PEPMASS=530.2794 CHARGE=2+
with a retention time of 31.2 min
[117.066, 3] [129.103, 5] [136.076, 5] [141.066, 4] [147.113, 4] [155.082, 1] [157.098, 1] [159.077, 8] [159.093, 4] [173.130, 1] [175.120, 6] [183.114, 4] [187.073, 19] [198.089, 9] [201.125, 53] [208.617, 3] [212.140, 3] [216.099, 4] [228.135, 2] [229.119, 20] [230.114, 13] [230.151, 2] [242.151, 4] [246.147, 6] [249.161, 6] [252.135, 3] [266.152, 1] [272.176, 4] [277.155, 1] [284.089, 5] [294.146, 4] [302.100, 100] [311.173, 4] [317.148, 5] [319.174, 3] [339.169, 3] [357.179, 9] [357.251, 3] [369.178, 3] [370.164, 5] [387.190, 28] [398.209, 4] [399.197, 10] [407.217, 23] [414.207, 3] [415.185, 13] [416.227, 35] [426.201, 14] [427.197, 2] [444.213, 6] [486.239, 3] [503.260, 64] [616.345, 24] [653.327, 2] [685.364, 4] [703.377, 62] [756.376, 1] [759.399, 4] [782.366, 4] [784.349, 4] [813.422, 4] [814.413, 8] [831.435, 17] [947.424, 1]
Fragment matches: 175.12 y1 +R | 319.17 y3 +GS | 416.23 y4 +P | 503.26 y5 +S | 252.14 y5(2+) | 616.35 y6 +I | 703.38 y7 +S | 831.44 y8 +Q | 229.12 b2 +DL | 357.18 b3 +Q | 444.21 b4 +S | 399.20 y4-17 | 685.36 y7-18 | 813.42 y8-18 | 814.41 y8-17 | 407.22 y8-18(2+) | 339.17 b3-18 | 426.20 b4-18 | 201.13 a2 | 155.08 internal PG | 198.09 internal QS-18 | 216.10 internal QS | 242.15 internal LQ
Top hit: DLQSISPGSR
Assignment confidence: confident, 99%
Other candidates: n/a
Formula: C43H74N14O17
Calculated monoisotopic mass: 1058.5356 Da
Error: +8.1 ppm
Precursor neutral mass: 1058.544 Da
Order not fixed by the main ion series: D1-L2, G8-S9

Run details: The sample under study is from Homo sapiens. Fragmentation = HCD.